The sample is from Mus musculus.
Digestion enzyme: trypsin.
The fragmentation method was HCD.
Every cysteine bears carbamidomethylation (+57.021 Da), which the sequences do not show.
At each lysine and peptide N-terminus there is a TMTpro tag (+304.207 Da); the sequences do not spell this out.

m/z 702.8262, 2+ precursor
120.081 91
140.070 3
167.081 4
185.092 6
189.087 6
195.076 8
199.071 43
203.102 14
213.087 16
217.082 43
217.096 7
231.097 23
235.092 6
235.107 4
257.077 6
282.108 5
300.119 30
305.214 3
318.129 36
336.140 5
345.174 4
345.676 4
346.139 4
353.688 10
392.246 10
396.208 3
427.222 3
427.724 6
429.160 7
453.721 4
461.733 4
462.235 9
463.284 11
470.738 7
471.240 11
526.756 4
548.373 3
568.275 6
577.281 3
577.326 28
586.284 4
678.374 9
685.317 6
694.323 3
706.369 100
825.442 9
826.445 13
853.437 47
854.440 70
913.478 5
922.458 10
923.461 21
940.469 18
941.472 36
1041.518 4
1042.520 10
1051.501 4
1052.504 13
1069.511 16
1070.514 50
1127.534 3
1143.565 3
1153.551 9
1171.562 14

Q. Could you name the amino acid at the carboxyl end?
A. Serine, i.e. S.

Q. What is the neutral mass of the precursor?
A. 1403.638 Da, from (m/z − 1.00728) × 2.

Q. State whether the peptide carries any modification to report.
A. Negative.

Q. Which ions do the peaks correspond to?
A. 120.081 = imm F; 203.102 = internal ET-CO; 213.087 = internal ET-H2O; 217.082 = y2-H2O; 217.096 = internal FS-H2O; 231.097 = internal ET; 235.092 = y2; 235.107 = internal FS; 305.214 = cleaved tag; 318.129 = y3-H2O; 336.140 = y3; 392.246 = b1; 463.284 = b2; 577.326 = b3; 678.374 = a4; 706.369 = b4; 825.442 = a5; 853.437 = b5; 922.458 = b6-H2O; 940.469 = b6; 1041.518 = a7; 1051.501 = b7-H2O; 1069.511 = b7

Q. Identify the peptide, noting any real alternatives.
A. SANEFSETES [confident]

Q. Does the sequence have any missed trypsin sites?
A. No, none.